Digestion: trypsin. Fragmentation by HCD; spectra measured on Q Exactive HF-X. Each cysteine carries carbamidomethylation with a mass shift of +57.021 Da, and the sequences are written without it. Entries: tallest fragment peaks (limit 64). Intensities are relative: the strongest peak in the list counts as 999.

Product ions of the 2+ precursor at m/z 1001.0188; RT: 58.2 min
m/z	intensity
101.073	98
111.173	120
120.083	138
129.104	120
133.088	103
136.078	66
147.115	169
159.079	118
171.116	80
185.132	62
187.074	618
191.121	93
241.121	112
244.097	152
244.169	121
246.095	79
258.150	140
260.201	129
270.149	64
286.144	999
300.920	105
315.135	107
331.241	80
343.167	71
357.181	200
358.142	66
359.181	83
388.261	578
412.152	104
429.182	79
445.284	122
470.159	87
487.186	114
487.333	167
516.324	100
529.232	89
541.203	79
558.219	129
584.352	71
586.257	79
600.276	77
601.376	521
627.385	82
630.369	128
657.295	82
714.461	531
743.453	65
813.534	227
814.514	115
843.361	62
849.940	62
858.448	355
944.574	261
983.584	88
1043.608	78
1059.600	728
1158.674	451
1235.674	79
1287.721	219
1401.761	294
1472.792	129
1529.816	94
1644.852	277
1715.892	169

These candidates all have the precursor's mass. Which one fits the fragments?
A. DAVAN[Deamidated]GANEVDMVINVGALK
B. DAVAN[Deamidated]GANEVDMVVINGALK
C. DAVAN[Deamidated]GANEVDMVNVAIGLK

A, peptide DAVAN[Deamidated]GANEVDMVINVGALK.

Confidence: high, 99%
Peak labels: y1-H2O 129.104 | y1 147.115 | a2 159.079 | int. AV 171.116 | int. AL 185.132 | b2 187.074 | int. NE 244.097 | a3 258.150 | y2 260.201 | b3 286.144 | int. ANE 315.135 | y3 331.241 | int. NEV 343.167 | b4 357.181 | int. N[Deamidated]GAN 358.142 | y4 388.261 | y5 487.333 | b6 529.232 | y6-NH3 584.352 | b7 600.276 | y6 601.376 | y7 714.461 | y8 813.534 | b9 843.361 | y17-NH3^2+ 849.940 | y17^2+ 858.448 | y9 944.574 | y10 1059.600 | y11 1158.674 | y12 1287.721 | y13 1401.761 | y14 1472.792 | y15 1529.816 | y16 1644.852 | y17 1715.892